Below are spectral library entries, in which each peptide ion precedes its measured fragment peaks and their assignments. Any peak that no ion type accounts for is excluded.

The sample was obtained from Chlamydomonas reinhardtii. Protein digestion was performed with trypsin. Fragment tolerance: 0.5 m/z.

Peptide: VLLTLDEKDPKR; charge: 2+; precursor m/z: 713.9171
400.2 776 y3
401.2 128 y3 13C
515.3 554 y4
551.5 206 y9(2+)
608.0 530 y10(2+)
643.5 157 y5
705.0 580 prec-H2O(2+)
772.4 261 y6
887.6 235 y7
1027.7 999 b9
1028.6 451 b9 13C
1101.8 148 y9
Match probability: 0.99

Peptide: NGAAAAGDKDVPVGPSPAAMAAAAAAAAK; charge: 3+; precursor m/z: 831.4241
543.4 227 y13(2+)
635.5 272 y15(2+)
664.0 389 y16(2+)
715.6 104 y9
762.2 999 y18(2+)
846.5 108 y10
917.6 94 y11
970.5 537 b11
971.5 184 b11 13C
1019.0 159 y23(2+)
1054.8 189 y24(2+)
1085.8 763 y13
1086.8 318 y13 13C
1090.2 189 y25(2+)
1125.8 199 y26(2+)
1166.7 242 b13
1167.7 117 b13 13C
1223.7 153 b14
1224.7 79 b14 13C
1269.8 108 y15
1270.7 75 y15 13C
Match probability: 0.99

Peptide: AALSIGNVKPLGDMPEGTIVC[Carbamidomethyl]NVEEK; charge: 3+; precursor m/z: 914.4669
438.3 89 b5-H2O
618.4 159 y5
684.6 106 b14(2+)
687.8 719 y12(2+)
709.4 109 b8-NH3
726.4 157 b8
753.5 114 y13(2+)
778.4 451 y6
779.4 137 y6 13C
797.6 113 b16(2+)
854.6 181 b9
867.6 373 b18-H2O(2+) or y24(3+)
876.6 178 b18(2+)
877.4 884 y7
878.4 368 y7 13C
933.3 80 b19(2+)
944.8 236 y17(2+)
973.8 102 b20-H2O(2+)
982.7 206 b20(2+)
990.5 270 y8
991.5 114 y8 13C
999.7 72 y18-H2O(2+)
1008.7 429 y18(2+)
1058.3 73 y19(2+)
1064.6 70 b11
1091.6 81 y9
1115.4 221 y20(2+)
1119.8 68 b22(2+)
1134.7 156 y21-H2O(2+)
1143.8 999 y21(2+)
1148.6 177 y10
1149.5 118 y10 13C
1169.4 225 b23(2+)
1200.4 184 y22(2+)
1233.8 126 b24(2+)
1236.7 81 b13
1243.8 240 y23(2+)
1298.4 147 b25(2+)
1367.7 516 b14
1368.7 341 b14 13C
1374.6 230 y12
1375.6 177 y12 13C
Match probability: 0.99

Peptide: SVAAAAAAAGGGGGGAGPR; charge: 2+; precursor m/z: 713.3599
329.2 364 y3 or b4
457.2 222 y5
524.2 87 b7-H2O
571.2 193 y7
613.3 91 b8
628.3 141 y8
656.3 515 a9
666.3 142 b9-H2O
684.3 405 b9
685.4 407 y9
686.4 119 y9 13C
704.5 999 prec-H2O(2+)
741.3 128 b10
742.4 487 y10
743.4 260 y10 13C
798.3 129 b11
813.4 188 y11
814.5 98 y11 13C
855.4 127 b12
884.4 186 y12
969.5 92 b14
1097.5 232 y15 or b16
Match probability: 0.99